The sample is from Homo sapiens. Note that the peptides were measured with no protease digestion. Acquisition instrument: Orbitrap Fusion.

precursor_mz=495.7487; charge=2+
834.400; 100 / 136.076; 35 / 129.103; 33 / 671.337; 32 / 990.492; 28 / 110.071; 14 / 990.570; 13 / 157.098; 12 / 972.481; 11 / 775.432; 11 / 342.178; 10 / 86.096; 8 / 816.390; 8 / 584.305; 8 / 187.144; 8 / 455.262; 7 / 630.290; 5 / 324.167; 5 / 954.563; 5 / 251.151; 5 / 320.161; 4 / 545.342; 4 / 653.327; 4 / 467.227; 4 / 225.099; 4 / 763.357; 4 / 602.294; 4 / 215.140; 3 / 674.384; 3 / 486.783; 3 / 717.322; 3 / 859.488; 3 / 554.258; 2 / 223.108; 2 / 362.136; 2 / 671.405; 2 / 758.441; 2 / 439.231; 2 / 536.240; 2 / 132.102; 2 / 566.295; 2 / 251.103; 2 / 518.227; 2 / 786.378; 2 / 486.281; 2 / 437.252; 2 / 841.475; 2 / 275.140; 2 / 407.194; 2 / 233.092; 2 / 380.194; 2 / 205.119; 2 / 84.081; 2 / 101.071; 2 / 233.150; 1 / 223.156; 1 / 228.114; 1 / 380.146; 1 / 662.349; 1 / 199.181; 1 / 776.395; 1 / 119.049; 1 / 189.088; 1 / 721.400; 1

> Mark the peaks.
86.096 imm. L/I
110.071 imm. H
129.103 a2
136.076 imm. Y
157.098 b2
205.119 y2
223.108 int(YS-CO)
223.156 int(LH-CO)
225.099 int(HS)
233.092 int(YS-H2O)
251.103 int(YS)
251.151 int(LH)
320.161 b3
324.167 y3-H2O
342.178 y3
362.136 int(YSE-H2O)
380.146 int(YSE)
380.194 int(ELH)
407.194 b4
437.252 y4-H2O
455.262 y4
467.227 int(SELH)
518.227 b5-H2O
536.240 b5
566.295 y5-H2O
584.305 y5
653.327 y6-H2O
671.337 y6
786.378 b7
816.390 y7-H2O
834.400 y7
990.492 p

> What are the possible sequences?
GVYSELHSV
Certainty: very strong, 99%

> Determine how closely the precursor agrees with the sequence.
Using the theoretical m/z of 495.7482, one obtains an error of +1.0 ppm.

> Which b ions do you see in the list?
b2, b3, b4, b5 and b7.

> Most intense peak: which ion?
m/z 834.400 is identified as y7, representing the last 7 residues (YSELHSV), charge 1+.

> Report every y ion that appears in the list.
y2, y3, y4, y5, y6 and y7.